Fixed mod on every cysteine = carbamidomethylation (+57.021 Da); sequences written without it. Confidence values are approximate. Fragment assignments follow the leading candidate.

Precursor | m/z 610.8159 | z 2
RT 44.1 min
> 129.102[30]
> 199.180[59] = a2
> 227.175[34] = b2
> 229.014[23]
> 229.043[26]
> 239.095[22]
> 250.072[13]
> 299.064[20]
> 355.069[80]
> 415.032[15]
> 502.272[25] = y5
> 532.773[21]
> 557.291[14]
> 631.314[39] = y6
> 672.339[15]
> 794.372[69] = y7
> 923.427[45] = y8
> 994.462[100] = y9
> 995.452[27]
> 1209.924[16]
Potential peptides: {"LLAEYEAGQAR": "very high, 99%"}
Formula: C53H85N15O18
Calculated monoisotopic mass: 1219.6197 Da
Intensity explained: 54%
Cleavages seen: 5 of 10
Order not shown by the fragments: A7-R11

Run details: The sample is from Homo sapiens. Sample details: material: frontal cortex; clinical group: Alzheimer's disease. The protease here was trypsin. Instrument: Orbitrap Eclipse (fragmentation by HCD).